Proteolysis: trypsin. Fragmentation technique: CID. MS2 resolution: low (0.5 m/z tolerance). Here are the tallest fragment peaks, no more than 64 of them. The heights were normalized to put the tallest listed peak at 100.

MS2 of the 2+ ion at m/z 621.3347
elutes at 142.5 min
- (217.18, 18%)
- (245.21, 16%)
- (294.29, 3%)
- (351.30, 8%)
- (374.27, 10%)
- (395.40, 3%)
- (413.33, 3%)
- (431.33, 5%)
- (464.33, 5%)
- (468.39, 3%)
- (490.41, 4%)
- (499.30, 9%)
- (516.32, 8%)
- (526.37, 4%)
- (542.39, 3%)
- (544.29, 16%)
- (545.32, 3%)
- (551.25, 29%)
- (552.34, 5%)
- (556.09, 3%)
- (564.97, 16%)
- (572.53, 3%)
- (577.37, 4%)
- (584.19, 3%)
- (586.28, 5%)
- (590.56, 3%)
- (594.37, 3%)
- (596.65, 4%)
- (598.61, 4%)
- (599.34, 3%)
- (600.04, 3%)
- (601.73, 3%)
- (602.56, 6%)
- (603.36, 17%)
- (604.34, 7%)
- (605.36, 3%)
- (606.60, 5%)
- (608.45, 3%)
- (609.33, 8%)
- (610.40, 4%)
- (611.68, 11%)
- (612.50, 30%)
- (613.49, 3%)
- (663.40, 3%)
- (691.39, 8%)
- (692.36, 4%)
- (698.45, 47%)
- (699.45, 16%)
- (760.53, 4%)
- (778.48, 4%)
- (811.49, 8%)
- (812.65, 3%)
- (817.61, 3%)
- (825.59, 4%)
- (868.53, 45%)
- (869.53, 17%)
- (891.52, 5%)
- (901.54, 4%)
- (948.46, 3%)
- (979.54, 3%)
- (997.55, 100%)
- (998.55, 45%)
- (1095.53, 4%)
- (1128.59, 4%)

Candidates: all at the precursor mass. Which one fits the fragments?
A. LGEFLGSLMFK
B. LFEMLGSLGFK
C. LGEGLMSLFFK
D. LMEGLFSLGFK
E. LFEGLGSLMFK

LMEGLFSLGFK (D).

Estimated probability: 0.99
Ion assignments: 294.29 = y2, 351.30 = y3, 464.33 = y4, 551.25 = y5, 698.45 = y6, 811.49 = y7, 868.53 = y8, 997.55 = y9, 499.30 = y9(2+), 1128.59 = y10, 564.97 = y10(2+), 245.21 = b2, 374.27 = b3, 431.33 = b4, 544.29 = b5, 691.39 = b6, 778.48 = b7, 891.52 = b8, 948.46 = b9, 1095.53 = b10, 979.54 = y9-H2O, 413.33 = b4-H2O, 526.37 = b5-H2O, 217.18 = a2, 516.32 = a5, 663.40 = a6, 612.50 = precursor-H2O(2+), 545.32 = b5+i, 552.34 = y5+i, 692.36 = b6+i, 699.45 = y6+i, 812.65 = y7+i, 869.53 = y8+i, 998.55 = y9+i